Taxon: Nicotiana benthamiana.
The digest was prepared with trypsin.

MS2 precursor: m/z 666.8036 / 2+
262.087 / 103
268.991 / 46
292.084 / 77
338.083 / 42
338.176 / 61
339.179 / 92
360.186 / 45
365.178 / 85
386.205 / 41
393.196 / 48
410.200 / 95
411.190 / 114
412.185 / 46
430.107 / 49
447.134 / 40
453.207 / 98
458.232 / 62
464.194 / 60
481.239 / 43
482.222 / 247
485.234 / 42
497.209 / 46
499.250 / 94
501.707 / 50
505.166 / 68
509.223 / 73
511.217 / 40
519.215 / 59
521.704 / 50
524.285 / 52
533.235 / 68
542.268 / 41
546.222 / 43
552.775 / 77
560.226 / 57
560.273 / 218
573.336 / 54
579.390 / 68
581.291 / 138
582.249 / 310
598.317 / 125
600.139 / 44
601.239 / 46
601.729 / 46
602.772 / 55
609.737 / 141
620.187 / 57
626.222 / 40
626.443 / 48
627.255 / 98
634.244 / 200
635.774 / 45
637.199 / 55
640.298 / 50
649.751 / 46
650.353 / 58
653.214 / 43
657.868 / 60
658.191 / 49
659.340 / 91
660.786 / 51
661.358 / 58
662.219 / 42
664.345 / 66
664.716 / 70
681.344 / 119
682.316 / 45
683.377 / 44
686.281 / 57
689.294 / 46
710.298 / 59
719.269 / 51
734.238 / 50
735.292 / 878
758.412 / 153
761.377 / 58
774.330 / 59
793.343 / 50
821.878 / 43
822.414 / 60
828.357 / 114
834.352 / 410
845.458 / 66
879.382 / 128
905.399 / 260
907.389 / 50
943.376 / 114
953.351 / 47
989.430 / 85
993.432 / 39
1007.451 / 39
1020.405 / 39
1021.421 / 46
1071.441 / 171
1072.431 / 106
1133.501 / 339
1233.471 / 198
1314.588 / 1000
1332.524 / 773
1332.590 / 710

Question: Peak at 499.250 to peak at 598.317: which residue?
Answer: The residue mass of valine (V) is 99.068, which matches the gap of 99.067.

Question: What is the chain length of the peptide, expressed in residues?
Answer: The peptide has 12 residues.

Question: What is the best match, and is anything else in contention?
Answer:
#1 QALDAVTDDDNR 99%

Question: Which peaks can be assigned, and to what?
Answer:
410.200,b4-H2O
411.190,b4-NH3
447.134,internal-TDDD
453.207,y8^2
481.239,b5-H2O
482.222,b5-NH3
499.250,b5
501.707,y9-H2O^2
519.215,y4
581.291,b6-NH3
598.317,b6
602.772,y11^2
634.244,y5
681.344,b7-H2O
735.292,y6
834.352,y7
905.399,y8
1020.405,y9
1133.501,y10
Apparently also in the isolation window: NM[+15.9949]QDM[+15.9949]VEDYR (2+, m/z 666.76): b2 262.087, y4 582.249, y6 828.357, y7 943.376, y8 1071.441